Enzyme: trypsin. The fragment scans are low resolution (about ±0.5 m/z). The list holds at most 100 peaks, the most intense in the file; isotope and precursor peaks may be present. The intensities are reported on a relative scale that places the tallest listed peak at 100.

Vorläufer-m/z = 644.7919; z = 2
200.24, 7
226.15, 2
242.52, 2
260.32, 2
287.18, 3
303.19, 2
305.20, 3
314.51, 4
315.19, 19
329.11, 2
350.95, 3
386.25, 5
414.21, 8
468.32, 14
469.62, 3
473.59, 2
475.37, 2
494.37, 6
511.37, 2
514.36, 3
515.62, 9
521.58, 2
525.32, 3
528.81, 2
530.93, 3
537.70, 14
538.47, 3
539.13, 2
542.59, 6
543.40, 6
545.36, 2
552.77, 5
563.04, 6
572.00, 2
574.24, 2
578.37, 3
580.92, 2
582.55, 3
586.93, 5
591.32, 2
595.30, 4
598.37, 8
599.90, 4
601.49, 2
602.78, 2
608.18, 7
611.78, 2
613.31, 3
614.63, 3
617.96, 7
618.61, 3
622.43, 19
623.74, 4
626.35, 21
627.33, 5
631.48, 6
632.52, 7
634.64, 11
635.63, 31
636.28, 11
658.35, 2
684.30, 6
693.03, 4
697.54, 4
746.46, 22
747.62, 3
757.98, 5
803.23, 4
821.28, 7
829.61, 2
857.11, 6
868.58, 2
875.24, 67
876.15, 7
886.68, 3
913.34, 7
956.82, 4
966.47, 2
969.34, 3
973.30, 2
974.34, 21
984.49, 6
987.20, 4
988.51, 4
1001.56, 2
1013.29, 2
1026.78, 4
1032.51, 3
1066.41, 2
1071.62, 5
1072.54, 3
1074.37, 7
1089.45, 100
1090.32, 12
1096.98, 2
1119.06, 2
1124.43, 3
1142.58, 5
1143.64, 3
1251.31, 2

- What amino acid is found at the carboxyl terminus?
  K = lysine.

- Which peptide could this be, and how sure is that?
  (cam)-AADVEDYYGTK
Reliability: 0.85
Close rivals: other (prob. 0.15)

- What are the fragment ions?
  200.24 b2, 305.20 y3, 315.19 b3, 386.25 a4, 414.21 b4, 468.32 y4, 525.32 b5-H2O, 543.40 b5, 613.31 y5-H2O, 635.63 precursor-H2O^2, 658.35 b6, 746.46 y6, 747.62 y6 iso1, 803.23 b7-H2O, 821.28 b7, 875.24 y7, 876.15 y7 iso1, 966.47 b8-H2O, 974.34 y8, 984.49 b8, 1089.45 y9, 1090.32 y9 iso1, 1124.43 b10-H2O

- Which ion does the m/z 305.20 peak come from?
  m/z 305.20: y3, the last 3 residues (GTK), charge 1+.

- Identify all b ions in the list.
  b2, b3, b4, b5, b6, b7 and b8.